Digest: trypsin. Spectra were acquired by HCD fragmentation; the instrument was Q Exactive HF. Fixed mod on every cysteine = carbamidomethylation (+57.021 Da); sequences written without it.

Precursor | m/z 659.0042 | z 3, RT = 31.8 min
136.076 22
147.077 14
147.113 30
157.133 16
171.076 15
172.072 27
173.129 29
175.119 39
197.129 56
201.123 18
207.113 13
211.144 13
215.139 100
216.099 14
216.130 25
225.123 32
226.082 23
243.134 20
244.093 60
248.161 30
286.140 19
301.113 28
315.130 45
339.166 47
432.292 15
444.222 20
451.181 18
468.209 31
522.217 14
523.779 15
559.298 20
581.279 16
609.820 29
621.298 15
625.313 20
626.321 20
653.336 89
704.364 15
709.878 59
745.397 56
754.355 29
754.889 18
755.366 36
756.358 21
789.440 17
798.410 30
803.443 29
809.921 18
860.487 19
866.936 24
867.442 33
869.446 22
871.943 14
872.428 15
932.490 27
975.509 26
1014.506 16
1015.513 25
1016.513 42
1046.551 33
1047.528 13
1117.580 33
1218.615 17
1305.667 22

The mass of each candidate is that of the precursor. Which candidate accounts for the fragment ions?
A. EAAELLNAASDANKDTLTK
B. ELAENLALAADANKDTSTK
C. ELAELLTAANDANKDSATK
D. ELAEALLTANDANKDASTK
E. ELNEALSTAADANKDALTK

The answer is E, ELNEALSTAADANKDALTK.

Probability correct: 99%
Peak identities:
y1	147.113
internal LS-CO	173.129
internal LS	201.123
a2	215.139
internal NE-CO	216.099
b2-H2O	225.123
internal NE-H2O	226.082
b2	243.134
internal NE	244.093
y2	248.161
internal DAN	301.113
internal NEA	315.130
b3-H2O	339.166
b4-H2O	468.209
y10^2+	523.779
y11^2+	559.298
y12^2+	609.820
y13^2+	653.336
y14^2+	709.878
y15^2+	745.397
y7	789.440
y16^2+	809.921
y8	860.487
y17^2+	866.936
y17^2+ iso1	867.442
y9	975.509
y10	1046.551
y11	1117.580
y13	1305.667